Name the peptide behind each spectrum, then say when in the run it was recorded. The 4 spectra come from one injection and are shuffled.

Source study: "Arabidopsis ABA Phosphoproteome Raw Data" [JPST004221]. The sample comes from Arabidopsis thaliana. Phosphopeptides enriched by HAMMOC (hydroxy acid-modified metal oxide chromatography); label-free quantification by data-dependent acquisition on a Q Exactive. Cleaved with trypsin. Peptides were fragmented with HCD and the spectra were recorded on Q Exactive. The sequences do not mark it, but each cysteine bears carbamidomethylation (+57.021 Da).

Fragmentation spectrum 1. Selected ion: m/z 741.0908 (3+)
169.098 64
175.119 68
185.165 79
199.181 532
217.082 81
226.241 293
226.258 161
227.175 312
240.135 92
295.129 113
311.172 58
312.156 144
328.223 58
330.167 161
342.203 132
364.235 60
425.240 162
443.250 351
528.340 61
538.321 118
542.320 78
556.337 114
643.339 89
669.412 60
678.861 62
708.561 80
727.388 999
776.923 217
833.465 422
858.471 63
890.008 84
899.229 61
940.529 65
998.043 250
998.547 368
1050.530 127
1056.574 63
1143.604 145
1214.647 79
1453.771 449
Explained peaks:
* 1056.574 = y9
* 1143.604 = y10 +S
* 1214.647 = y11 +A
* 643.339 = y12++ +A
* 678.861 = y13++ +A
* 1453.771 = y14 +P
* 727.388 = y14++
* 833.465 = y16++ +LV
* 890.008 = y17++ +I
* 940.529 = y18++ +T
* 998.043 = y19++ +D
* 227.175 = b2 +LL
* 342.203 = b3 +D
* 443.250 = b4 +T
* 556.337 = b5 +I
* 669.412 = b6 +L
* 425.240 = b4-H2O
* 538.321 = b5-H2O
* 199.181 = a2
* 528.340 = a5
* 169.098 = int. PA
* 217.082 = int. DT
* 240.135 = int. PAA
* 311.172 = int. PAAA
* 312.156 = int. LDT-H2O
* 328.223 = int. TIL
* 330.167 = int. LDT
* 998.547 = y19++ 13C
Top hit: LLDTILVPAAASGDSKVFYLK (firm, 99%)
Elution time: 105.4 minutes

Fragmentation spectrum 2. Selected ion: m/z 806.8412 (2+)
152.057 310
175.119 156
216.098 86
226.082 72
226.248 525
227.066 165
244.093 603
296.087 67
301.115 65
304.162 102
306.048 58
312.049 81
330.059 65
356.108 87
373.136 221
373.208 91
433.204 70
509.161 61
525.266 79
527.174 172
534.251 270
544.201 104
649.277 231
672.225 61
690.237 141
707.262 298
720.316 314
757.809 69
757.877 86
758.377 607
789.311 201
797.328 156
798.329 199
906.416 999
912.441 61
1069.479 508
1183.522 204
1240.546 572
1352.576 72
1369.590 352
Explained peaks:
* 175.119 = y1 +R
* 304.162 = y2 +E
* 433.204 = y3 +E
* 534.251 = y4 +T
* 649.277 = y5 +D
* 720.316 = y6 +A
* 906.416 = y8 +VS
* 1069.479 = y9 +Y
* 1183.522 = y10 +N
* 1240.546 = y11 +G
* 1369.590 = y12 +E
* 244.093 = b2 +DQ
* 373.136 = b3 +E
* 544.201 = b5 +GN
* 707.262 = b6 +Y
* 226.082 = b2-H2O
* 227.066 = b2-NH3
* 356.108 = b3-NH3
* 527.174 = b5-NH3
* 690.237 = b6-NH3
* 789.311 = b7-NH3
* 216.098 = a2
* 798.329 = p-NH3++
* 301.115 = int. EGN
Top hit: DQEGNYVSADTEER (firm, 99%)
Elution time: 31.7 minutes

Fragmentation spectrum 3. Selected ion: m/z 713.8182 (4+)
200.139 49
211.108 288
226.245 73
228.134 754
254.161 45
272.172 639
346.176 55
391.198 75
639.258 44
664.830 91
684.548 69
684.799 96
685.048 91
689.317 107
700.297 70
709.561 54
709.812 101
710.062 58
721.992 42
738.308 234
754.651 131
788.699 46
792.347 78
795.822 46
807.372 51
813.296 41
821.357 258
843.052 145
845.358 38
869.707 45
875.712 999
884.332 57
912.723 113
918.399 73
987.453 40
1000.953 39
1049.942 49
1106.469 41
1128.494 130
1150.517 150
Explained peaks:
* 272.172 = y2 +PR
* 813.296 = y6
* 884.332 = y7 +A
* 639.258 = y10++ +HQQ
* 738.308 = y12++ +PT
* 795.822 = y13++ +D
* 845.358 = y14++ +V
* 1049.942 = y18++
* 700.297 = y18+++
* 754.651 = y19+++ +Y
* 792.347 = y20+++ +L
* 821.357 = y21+++ +S
* 875.712 = y22+++ +Y
* 918.399 = y23+++ +Q
* 228.134 = b2 +VQ
* 391.198 = b3 +Y
* 254.161 = y2-H2O
* 1000.953 = y18-H3PO4++
* 211.108 = b2-NH3
* 200.139 = a2
* 709.561 = p-NH3++++
* 709.812 = p-NH3++++ 13C
* 710.062 = p-NH3++++ 13C2
Top hit: VQYSLYGSHQVDPTHQQAACET(+79.97)PR (firm, 99%)
Elution time: 54.7 minutes

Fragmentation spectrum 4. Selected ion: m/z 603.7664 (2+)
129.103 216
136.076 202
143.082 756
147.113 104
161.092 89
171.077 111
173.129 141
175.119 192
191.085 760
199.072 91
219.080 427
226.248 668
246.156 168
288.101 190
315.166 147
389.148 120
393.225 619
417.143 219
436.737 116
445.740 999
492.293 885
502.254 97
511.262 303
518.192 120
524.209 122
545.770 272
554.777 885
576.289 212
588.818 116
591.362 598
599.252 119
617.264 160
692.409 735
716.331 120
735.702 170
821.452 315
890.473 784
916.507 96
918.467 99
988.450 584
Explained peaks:
* 175.119 = y1 +R
* 246.156 = y2 +A
* 393.225 = y3 +F
* 492.293 = y4 +V
* 591.362 = y5 +V
* 692.409 = y6 +T
* 821.452 = y7 +E
* 988.450 = y8 +S(+79.97)
* 219.080 = b2 +SM
* 890.473 = y8-H3PO4
* 445.740 = y8-H3PO4++
* 511.262 = y9-H3PO4++
* 288.101 = b3-H3PO4
* 417.143 = b4-H3PO4
* 518.192 = b5-H3PO4
* 617.264 = b6-H3PO4
* 716.331 = b7-H3PO4
* 191.085 = a2
* 554.777 = p-H3PO4++
Top hit: SMS(+79.97)ETVVFAR (firm, 99%)
Elution time: 70.4 minutes